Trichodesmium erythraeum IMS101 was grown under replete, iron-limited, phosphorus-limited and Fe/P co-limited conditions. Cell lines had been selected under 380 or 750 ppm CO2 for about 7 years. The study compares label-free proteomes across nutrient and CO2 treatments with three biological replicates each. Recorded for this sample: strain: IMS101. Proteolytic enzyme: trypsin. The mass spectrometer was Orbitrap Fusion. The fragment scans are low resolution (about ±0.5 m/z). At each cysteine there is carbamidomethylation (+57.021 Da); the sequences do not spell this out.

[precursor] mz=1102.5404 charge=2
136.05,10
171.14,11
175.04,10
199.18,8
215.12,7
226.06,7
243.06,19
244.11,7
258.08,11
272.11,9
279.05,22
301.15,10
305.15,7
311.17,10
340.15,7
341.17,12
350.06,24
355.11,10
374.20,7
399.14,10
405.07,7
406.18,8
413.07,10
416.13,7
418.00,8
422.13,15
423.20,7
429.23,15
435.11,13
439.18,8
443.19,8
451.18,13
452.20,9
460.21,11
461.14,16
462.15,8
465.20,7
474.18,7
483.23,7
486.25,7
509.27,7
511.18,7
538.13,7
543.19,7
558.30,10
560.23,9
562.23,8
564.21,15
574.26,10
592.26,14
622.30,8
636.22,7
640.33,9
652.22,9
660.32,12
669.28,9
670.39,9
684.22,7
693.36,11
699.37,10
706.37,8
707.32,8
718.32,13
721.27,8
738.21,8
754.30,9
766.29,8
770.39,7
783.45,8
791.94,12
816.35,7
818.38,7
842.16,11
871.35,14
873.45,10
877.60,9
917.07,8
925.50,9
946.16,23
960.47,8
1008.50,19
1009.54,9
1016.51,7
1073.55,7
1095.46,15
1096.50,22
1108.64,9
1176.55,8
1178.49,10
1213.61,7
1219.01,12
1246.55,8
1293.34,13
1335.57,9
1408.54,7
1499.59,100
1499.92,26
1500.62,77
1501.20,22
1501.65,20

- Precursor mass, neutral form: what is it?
  A neutral mass of 2203.066 Da follows from (m/z − 1.00728) × 2.

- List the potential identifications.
  #1 IEYEGIPCFSPEIFAYLR, confident, 99%

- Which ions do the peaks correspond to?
  immonium Y 136.05
y1 175.04
a2 215.12
b2-NH3 226.06
b2 243.06
b3 406.18
y3 451.18
a5 564.21
b5-H2O 574.26
b5 592.26
y5-NH3 652.22
y5 669.28
y8 1008.50
y8 isotope 1009.54
y9 1095.46
b10-H2O 1178.49
b11 1293.34
y12 1499.59

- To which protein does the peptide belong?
  Peptide chain release factor 3 (prfC, Q110K2), residues 388 to 405.

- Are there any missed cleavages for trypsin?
  None.

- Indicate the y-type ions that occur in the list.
  y1, y3, y5, y8, y9 and y12.

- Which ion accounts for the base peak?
  m/z 1499.59 corresponds to y12, i.e. the last 12 residues (PCFSPEIFAYLR), charge 1+.